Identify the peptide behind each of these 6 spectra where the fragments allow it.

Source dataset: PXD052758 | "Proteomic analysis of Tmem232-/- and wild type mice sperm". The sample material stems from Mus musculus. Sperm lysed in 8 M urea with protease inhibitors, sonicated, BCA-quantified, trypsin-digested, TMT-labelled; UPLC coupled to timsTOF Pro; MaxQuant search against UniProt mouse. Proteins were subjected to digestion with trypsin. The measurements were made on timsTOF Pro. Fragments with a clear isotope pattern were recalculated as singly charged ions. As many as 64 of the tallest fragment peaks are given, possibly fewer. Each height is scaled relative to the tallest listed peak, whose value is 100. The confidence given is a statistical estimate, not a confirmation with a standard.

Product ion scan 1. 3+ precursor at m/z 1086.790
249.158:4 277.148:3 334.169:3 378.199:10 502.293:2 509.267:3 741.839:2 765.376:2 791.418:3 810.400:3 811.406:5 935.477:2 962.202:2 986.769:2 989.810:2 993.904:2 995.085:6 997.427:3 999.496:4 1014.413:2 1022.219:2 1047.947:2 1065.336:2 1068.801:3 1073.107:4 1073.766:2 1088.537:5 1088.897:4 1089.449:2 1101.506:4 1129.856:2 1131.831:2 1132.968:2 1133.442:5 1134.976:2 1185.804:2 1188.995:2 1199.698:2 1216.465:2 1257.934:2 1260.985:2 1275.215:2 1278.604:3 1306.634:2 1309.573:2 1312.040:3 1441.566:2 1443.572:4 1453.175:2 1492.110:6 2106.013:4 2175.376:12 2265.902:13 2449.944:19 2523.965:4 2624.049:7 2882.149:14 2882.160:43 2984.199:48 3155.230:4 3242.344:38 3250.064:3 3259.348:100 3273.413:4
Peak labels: no ion series assigned
Possible peptides: unknown
Neutral mass: 3257.348 Da

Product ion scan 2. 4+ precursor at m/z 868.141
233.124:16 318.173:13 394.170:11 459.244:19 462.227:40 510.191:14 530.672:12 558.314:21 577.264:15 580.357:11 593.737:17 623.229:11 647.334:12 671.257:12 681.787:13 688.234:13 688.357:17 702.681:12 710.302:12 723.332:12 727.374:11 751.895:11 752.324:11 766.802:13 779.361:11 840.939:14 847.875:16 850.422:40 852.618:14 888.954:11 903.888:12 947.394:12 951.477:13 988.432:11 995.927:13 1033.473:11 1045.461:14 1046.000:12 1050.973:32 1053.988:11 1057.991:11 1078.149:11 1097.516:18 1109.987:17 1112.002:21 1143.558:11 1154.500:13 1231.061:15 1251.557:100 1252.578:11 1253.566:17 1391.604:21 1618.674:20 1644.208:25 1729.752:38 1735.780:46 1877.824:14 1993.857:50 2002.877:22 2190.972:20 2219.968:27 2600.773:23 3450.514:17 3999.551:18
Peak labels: 459.244 = y3 +HFR, 558.314 = y4 +V, 850.422 = y6 +YE, 1154.500 = y9 +GSC[Carbamidomethyl], 1251.557 = y10 +P, 1729.752 = y14, 577.264 = y14(3+), 2002.877 = y16 +C[Carbamidomethyl]L, 462.227 = b4, 995.927 = b16(2+), 1045.461 = b17(2+) +V, 1109.987 = b18(2+) +E, 681.787 = y11-H2O(2+)
Possible peptides:
1. LANYLC[Carbamidomethyl]KDYNDPC[Carbamidomethyl]LLDVEPGSC[Carbamidomethyl]YEVHFR, carrying a sodium ion in place of a proton (+21.982 Da) at an undetermined site: toss-up
Neutral mass: 3468.535 Da

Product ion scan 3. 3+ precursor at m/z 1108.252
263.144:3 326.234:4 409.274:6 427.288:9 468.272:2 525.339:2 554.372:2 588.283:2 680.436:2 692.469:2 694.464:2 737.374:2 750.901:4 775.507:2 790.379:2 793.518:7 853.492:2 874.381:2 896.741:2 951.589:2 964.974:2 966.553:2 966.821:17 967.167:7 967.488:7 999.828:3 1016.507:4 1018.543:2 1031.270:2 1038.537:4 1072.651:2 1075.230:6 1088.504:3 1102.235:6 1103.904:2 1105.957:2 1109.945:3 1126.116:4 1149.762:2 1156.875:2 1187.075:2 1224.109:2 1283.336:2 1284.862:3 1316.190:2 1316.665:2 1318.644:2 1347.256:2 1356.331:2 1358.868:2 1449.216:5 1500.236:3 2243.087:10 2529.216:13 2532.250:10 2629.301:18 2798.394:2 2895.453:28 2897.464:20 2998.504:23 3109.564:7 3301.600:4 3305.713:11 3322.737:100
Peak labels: 588.283 = y10(2+), 750.901 = y13(2+) +VLI, 964.974 = y17(2+), 2629.301 = y24, 1075.230 = y30(3+), 427.288 = b4, 694.464 = b7 +PGL, 793.518 = b8 +V, 951.589 = b10 +SA, 409.274 = b4-H2O, 775.507 = b8-H2O, 1102.235 = precursor-H2O(3+), 3322.737 = precursor
Possible peptides:
1. VLLTPGLVSAQDVTPESDVLIRPVDETTN[Deamidated]SR: toss-up
Neutral mass: 3321.734 Da

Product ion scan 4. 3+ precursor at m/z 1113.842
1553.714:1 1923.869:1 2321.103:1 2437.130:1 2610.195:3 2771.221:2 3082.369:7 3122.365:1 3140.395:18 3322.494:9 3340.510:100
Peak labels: 1553.714 = y13, 2321.103 = y20, 2610.195 = y23 +SSN[Deamidated], 3082.369 = y27, 1923.869 = b18, 3122.365 = y28-NH3
Possible peptides:
1. SLGPNTC[Carbamidomethyl]SSN[Deamidated]GSSLYFIHGPNLYC[Carbamidomethyl]YSSIDK: toss-up
Neutral mass: 3338.504 Da

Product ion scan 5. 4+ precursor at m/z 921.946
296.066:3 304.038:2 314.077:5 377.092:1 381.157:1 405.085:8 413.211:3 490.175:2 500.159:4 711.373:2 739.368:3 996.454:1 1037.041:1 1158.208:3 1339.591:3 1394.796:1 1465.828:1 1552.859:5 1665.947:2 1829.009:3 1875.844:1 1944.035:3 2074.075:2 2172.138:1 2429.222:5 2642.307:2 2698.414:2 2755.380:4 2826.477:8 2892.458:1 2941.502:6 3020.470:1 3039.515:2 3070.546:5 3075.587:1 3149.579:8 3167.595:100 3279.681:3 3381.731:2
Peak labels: 413.211 = y3 +HEK, 1394.796 = y11, 1465.828 = y12 +A, 1552.859 = y13 +S, 1665.947 = y14 +L, 1829.009 = y15 +Y, 1944.035 = y16 +D, 1037.041 = y17(2+) +E, 2172.138 = y18 +V, 2429.222 = y20 +PC[Carbamidomethyl], 2698.414 = y22 +RL, 2826.477 = y23 +Q, 2941.502 = y24 +D, 3070.546 = y25 +E, 3167.595 = y26 +P, 3381.731 = y28 +TL, 304.038 = b2 +C[Pyro-carbamidomethyl]C[Carbamidomethyl], 405.085 = b3 +T, 3149.579 = y26-H2O, 500.159 = b4-H2O, 377.092 = a3, 739.368 = internal PEDQRL
Possible peptides:
1. C[Pyro-carbamidomethyl]C[Carbamidomethyl]TLPEDQRLPC[Carbamidomethyl]VEDYLSAILNRVC[Carbamidomethyl]LLHEK: very likely
Neutral mass: 3683.755 Da

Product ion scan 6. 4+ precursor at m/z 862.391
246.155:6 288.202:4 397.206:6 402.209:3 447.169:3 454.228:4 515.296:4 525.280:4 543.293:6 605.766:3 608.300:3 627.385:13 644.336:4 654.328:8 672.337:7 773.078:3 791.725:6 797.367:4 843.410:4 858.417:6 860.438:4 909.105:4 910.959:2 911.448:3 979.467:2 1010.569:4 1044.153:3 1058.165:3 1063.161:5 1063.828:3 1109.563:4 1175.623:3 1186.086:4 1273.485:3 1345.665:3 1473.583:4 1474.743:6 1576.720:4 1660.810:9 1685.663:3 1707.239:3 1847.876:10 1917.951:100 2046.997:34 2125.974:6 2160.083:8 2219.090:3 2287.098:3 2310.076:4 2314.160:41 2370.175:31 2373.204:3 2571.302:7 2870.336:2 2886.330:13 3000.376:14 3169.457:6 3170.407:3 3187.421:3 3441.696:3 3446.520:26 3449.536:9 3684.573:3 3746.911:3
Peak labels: 288.202 = y2 +LR, 627.385 = y5 +PIE, 543.293 = y9(2+), 1474.743 = y12 +KC[Carbamidomethyl]T, 1660.810 = y14 +AD, 2886.330 = y24, 3000.376 = y25 +N, 797.367 = y26(4+) +W, 447.169 = b3 +MEW, 1273.485 = b10, 979.467 = y16-NH3(2+), 3169.457 = y26-NH3, 3446.520 = precursor
Possible peptides:
1. MEWNYDAQVNAQQWADKC[Carbamidomethyl]TFSHSPIELR, carrying a sodium ion in place of a proton (+21.982 Da) at an undetermined site: toss-up
Neutral mass: 3445.535 Da